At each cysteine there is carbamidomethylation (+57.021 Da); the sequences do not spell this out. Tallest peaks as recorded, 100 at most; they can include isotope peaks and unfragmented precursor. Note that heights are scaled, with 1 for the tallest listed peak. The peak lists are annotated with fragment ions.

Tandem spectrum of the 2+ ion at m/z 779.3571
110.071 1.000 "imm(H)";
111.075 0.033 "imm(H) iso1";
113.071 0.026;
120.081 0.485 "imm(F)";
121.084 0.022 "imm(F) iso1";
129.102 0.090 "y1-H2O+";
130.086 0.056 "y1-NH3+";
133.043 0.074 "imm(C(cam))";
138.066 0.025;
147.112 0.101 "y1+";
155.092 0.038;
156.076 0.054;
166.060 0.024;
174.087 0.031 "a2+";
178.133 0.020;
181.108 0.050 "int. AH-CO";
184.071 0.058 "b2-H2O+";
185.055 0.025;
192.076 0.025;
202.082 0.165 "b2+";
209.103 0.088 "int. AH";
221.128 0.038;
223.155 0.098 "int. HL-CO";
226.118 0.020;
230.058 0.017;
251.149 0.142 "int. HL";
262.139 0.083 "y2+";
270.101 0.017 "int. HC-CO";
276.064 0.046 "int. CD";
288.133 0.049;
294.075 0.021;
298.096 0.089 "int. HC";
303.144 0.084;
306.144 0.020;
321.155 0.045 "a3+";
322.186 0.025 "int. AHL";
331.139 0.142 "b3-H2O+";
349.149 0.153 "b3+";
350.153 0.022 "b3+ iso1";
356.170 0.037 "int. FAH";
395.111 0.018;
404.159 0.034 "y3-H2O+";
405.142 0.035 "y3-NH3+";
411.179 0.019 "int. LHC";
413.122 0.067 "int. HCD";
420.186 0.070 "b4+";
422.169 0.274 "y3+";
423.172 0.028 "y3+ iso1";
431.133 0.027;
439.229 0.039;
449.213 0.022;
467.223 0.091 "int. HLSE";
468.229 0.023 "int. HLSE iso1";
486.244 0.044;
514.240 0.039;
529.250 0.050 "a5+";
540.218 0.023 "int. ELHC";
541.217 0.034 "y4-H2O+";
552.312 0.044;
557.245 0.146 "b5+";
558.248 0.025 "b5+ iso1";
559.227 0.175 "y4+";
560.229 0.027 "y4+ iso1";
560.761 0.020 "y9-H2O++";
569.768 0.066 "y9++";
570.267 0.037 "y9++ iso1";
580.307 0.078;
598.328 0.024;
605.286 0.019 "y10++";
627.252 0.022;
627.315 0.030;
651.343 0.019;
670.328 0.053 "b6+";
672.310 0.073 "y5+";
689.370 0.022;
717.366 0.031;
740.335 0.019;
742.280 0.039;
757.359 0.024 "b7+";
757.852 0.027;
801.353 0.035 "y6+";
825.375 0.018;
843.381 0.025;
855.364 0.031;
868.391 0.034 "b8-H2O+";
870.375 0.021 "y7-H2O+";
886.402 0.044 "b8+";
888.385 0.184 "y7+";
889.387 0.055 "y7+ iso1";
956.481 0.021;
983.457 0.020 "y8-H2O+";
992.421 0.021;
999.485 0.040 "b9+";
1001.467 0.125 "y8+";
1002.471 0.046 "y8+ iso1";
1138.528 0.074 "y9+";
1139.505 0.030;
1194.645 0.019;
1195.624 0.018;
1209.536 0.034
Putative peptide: (carb)-GTFAHLSELHCDK
Confidence: 85%
Chemical formula: C66H100N20O22S | Calculated monoisotopic mass: 1556.7042 Da | Intensity explained: 81% | Bonds covered: 11 of 12 | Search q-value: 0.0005

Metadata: Sample origin: Rattus norvegicus. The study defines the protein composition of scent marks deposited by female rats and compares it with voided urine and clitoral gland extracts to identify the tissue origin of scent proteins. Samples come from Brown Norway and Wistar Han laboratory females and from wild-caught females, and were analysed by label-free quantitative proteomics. The protein sample was treated with trypsin for digestion.